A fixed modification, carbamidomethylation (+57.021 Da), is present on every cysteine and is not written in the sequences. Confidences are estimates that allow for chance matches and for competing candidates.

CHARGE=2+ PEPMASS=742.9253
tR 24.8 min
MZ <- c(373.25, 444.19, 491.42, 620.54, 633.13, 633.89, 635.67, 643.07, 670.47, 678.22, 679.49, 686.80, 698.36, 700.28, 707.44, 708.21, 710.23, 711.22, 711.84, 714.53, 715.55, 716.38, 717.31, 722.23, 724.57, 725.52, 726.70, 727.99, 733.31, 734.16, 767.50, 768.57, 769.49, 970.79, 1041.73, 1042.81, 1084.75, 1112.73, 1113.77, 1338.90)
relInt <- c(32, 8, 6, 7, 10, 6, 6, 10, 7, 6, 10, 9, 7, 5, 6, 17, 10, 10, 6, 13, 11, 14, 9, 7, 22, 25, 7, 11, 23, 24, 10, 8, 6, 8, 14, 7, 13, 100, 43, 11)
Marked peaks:
* 373.25 = y3 +PEK
* 1084.75 = y10
* 643.07 = y12 2+ +LS
* 686.80 = y13 2+ +S
* 670.47 = b6
* 970.79 = b9 +ATQ
* 1041.73 = b10 +A
* 1112.73 = b11 +A
* 1338.90 = b13 +PE
* 724.57 = b7-NH3
* 734.16 = parent-H2O 2+
* 1042.81 = b10 iso1
* 1113.77 = b11 iso1
Peptide: ISLSIRATQAAPEK
Confidence in the match: very strong
PTMs: none
Bonds covered: 8 of 13
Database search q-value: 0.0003
Protein match: General stress protein 13 (yugI, P80870)
Location: 72-85
Organism: Bacillus subtilis
Neutral mass: 1483.836 Da
Order taken from the database: L3-S4, I5-R6, A7-Q9, P12-E13

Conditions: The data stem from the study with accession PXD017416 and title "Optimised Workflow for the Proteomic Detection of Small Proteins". The sample was prepared from Bacillus subtilis subsp. subtilis str. 168. Sample details: strain: 168 trp+; material: cells (intracellular proteins); extract: Lys-C digest; method: LTQ Orbitrap Elite, CID. Fragmentation method: CID. Fragment m/z values are accurate only to about 0.5.